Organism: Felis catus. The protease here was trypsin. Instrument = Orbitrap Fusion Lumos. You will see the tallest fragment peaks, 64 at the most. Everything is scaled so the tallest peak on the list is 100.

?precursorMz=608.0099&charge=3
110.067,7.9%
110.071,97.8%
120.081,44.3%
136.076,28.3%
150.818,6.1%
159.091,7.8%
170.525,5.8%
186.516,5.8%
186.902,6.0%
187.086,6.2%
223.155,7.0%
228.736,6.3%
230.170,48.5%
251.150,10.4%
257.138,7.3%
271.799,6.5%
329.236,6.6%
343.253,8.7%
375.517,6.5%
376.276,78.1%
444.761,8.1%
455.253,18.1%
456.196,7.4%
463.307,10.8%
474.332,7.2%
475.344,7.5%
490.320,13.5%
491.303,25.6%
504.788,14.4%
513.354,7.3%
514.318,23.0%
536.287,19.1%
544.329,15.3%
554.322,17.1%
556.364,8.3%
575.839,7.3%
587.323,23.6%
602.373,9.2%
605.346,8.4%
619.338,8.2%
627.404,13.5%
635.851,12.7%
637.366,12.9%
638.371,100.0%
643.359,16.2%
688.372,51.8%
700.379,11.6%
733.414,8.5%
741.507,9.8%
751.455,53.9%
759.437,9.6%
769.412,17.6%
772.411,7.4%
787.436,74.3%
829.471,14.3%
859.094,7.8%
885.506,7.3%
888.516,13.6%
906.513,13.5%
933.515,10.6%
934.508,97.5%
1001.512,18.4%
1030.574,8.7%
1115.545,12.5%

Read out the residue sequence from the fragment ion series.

A neutral mass of 1821.008 Da follows from the precursor at m/z 608.0099 with charge 3+.

y series from the C-terminal end, starting value H2O + H+ (19.018):
y1 376.276: +357.258 = K(+229.16)
y2 491.303: +115.027 = D
y3 638.371: +147.068 = F
y4 751.455: +113.084 = L/I
y5 888.516: +137.061 = H
Between the last y ion and the whole peptide (MH+): 933.50 = a stretch of undetermined residues

For the b series, read from the N-terminus and start from a proton (1.007):
b1 343.253: +342.246 = L/I with the terminal +229.16
b3 587.323: +244.070 = perhaps D + E, or M(+15.99) + P (order unknown)
b4 688.372: +101.049 = T
b5 787.436: +99.064 = V
b6 934.508: +147.072 = F

Putting the steps together: [TMT6plex]-L<244.070>TVFHLFDK[TMT6plex]. This is not a full sequence. L is written for L/I.

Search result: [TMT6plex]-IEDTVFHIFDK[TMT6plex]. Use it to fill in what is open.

The gap of 244.070 is ED, calculated 244.070.
The peptide's calculated mass is 1821.008 Da.

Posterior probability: 99%
Ion assignments: 110.071 is H immonium | 120.081 is F immonium | 223.155 is int. HI-CO | 230.170 is intact tag | 251.150 is int. HI | 343.253 is b1 | 376.276 is y1 | 444.761 is y5^2 | 491.303 is y2 | 536.287 is b7^2 | 587.323 is b3 | 638.371 is y3 | 688.372 is b4 | 751.455 is y4 | 787.436 is b5 | 888.516 is y5 | 906.513 is a6 | 934.508 is b6